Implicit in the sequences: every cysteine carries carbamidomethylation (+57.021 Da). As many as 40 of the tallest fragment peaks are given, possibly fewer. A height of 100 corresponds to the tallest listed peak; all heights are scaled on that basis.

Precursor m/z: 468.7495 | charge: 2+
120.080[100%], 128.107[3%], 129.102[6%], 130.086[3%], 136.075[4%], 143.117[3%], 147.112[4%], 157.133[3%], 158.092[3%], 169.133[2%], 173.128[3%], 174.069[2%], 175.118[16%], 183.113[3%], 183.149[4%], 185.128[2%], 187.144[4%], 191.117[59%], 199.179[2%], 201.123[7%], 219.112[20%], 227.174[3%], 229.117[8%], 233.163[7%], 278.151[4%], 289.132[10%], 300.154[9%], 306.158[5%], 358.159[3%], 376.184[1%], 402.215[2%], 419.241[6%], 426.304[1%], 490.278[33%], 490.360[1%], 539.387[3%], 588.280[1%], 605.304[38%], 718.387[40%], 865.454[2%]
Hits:
  AFLN(deam)AIMR: confident, 99%
Modifications: deamidation on N4
Molecular formula: C42H69N11O11S
Calculated monoisotopic mass: 935.4899 Da
Explained intensity: 85%
Precursor neutral mass: 935.484 Da
Stretches of unproven order: none
Marked peaks: y1 = 175.118, y2 = 306.158, y3 = 419.241, y4 = 490.278, y5 = 605.304, y6 = 718.387, y7 = 865.454, b2 = 219.112, y1-17 = 158.092, y2-17 = 289.132, y3-17 = 402.215, y5-17 = 588.280, a2 = 191.117, internal AI-28 = 157.133, internal AI = 185.128, internal LN(deam)-28 = 201.123, internal LN(deam) = 229.117, internal LN(deam)A = 300.154, internal FLN(deam) = 376.184, immonium F = 120.080

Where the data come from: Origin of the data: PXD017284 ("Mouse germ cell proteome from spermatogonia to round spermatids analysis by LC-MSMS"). Taxon: Mus musculus. Sample details: material: male germ cells; fraction: fraction 4. The proteins underwent trypsin digestion. Spectra from Q Exactive HF, fragmentation method HCD.